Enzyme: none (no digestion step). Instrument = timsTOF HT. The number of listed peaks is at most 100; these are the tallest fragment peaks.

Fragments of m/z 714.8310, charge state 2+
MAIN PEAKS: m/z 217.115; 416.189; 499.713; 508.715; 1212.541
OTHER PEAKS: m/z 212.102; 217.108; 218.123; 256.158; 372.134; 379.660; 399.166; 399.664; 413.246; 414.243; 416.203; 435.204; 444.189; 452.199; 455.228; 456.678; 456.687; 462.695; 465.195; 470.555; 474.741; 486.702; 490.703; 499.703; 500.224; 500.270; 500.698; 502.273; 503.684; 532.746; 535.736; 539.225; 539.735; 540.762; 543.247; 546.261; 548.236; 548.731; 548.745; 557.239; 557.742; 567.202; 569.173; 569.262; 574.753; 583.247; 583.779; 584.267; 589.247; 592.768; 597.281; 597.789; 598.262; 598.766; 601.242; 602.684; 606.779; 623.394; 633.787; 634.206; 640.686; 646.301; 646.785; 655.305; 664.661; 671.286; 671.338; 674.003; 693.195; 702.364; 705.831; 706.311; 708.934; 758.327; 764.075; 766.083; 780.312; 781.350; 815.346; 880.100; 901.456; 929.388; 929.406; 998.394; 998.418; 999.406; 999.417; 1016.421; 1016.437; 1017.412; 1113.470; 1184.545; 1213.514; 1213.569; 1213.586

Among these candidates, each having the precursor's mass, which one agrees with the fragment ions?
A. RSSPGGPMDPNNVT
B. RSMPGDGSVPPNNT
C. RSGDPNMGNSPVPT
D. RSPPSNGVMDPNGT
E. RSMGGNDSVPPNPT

Answer: C

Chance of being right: 99%
Peak identities: int PN at 212.102, y2 at 217.115, b7++ at 379.660, b4-NH3 at 399.166, b8-NH3++ at 399.664, y4 at 413.246, b4 at 416.189, b9-NH3++ at 456.687, b9++ at 465.195, b10-H2O++ at 499.713, y5 at 500.270, b10++ at 508.715, b11-H2O++ at 548.236, b11-NH3++ at 548.731, b11++ at 557.239, y6-NH3 at 597.281, b12-NH3++ at 598.262, b12-NH3++ 13C at 598.766, int PNMGNS at 601.242, b12++ at 606.779, b13-H2O++ at 646.301, b13-NH3++ at 646.785, b13++ at 655.305, y7 at 671.338, prec-H2O++ at 705.831, prec-NH3++ at 706.311, b7 at 758.327, b8 at 815.346, b9 at 929.388, b10-H2O at 998.418, b10-NH3 at 999.406, b10-H2O 13C at 999.417, b10 at 1016.421, b11 at 1113.470, a12 at 1184.545, b12 at 1212.541